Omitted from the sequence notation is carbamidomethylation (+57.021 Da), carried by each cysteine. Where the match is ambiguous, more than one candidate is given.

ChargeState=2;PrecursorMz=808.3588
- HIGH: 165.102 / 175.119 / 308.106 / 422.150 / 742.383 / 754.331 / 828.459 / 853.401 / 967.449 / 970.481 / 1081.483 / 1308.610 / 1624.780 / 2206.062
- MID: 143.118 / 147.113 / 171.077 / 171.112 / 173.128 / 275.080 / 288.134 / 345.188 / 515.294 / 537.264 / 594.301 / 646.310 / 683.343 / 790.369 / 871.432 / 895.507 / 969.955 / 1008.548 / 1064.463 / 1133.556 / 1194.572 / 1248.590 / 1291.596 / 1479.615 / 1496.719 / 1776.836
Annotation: y(1) +R = 175.119 | y(5) = 594.301 | y(6) +C = 754.331 | y(7) +V = 853.401 | y(8) +N = 967.449 | y(9) +N = 1081.483 | y(10) +I = 1194.572 | y(11) +N = 1308.610 | b(2) +FC = 308.106 | b(3) +N = 422.150 | y(9)-NH3 = 1064.463 | y(11)-NH3 = 1291.596 | int(CN) = 275.080
Ranked matches:
1. FCNINNVCNFASR	99%
Theoretical neutral mass: 1614.7031 Da; Precursor mass error: -0.1 ppm; Backbone bonds with an ion: 8 of 12; Specificity: one end was not made by the enzyme; Residues the ladder does not order: F1-C2, N9-S12

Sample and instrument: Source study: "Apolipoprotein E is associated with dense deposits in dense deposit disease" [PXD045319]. Sampled organism(s): Homo sapiens. The peptides result from digestion with trypsin.